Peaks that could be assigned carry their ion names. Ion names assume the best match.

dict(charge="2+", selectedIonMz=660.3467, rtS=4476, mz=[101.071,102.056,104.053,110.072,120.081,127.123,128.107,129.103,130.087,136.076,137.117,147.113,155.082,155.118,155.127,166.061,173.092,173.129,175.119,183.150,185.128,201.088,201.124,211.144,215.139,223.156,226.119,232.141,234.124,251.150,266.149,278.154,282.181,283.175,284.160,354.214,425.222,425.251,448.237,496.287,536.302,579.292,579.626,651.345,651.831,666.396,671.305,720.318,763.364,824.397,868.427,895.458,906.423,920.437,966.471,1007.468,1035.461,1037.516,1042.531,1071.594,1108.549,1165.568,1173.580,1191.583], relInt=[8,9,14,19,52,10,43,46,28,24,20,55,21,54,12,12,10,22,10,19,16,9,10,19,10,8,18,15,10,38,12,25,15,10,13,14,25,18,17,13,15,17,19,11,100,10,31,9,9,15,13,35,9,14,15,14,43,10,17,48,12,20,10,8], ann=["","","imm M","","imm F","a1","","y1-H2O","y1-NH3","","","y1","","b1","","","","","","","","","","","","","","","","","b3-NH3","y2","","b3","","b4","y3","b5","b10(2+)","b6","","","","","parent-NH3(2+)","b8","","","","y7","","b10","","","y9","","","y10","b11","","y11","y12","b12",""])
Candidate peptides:
1. (+26)-KGAAAAGLNDFMK [0.80]
2. something else [0.20]

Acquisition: Sample species: Drosophila melanogaster. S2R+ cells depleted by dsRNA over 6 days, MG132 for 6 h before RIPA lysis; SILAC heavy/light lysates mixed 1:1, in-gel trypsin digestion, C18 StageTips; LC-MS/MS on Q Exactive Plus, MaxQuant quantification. Experimental condition: strain: S2R+; material: cells; silac mix: Hakai knockdown (heavy) vs lacZ control knockdown (light), forward. Proteolysis was carried out with trypsin. Acquired on Q Exactive Plus with HCD.